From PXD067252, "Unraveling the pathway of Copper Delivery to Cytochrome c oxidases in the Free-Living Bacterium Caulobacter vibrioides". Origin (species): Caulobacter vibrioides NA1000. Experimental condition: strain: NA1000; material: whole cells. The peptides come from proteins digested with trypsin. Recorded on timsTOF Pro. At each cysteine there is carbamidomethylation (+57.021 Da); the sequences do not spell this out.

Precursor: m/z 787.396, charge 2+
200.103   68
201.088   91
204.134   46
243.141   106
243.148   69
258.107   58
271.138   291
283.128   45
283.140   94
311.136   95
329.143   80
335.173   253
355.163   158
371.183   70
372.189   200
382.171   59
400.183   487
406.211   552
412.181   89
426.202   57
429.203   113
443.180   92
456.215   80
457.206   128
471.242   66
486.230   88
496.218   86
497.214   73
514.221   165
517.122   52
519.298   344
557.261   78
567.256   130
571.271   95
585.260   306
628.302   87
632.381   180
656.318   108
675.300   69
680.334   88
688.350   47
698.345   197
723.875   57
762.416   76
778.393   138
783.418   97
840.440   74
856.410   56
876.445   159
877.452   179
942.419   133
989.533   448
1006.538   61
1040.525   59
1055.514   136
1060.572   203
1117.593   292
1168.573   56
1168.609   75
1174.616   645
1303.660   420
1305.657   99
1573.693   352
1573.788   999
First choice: AGAAEGGALDEIIAMGK - 99%
Monoisotopic mass: 1572.7818 Da
Share of listed intensity explained: 73%
Backbone bonds with an ion: 12 of 16
Species: Caulobacter vibrioides
Neutral mass: 1572.777 Da
Specificity: one end was not made by the enzyme
Annotation:
  1573.788 precursor
  1174.616 y12
  406.211 y4
  400.183 b5
  989.533 y9
  1303.660 y13
  519.298 y5
  585.260 b8
  1117.593 y11
  271.138 b4
  335.173 y3
  1060.572 y10
  372.189 a5
  698.345 b9
  632.381 y6
  514.221 b7
  876.445 y8
  778.393 precursor-H2O++
  1055.514 b12
  942.419 b11
  567.256 b8-H2O
  457.206 b6
  201.088 internal AE
  486.230 a7
  680.334 b9-H2O
  496.218 b7-H2O
  329.143 internal GAAE
  200.103 b3
  471.242 internal LDEI
  382.171 b5-H2O
  258.107 internal AEG
  1168.573 b13
  204.134 y2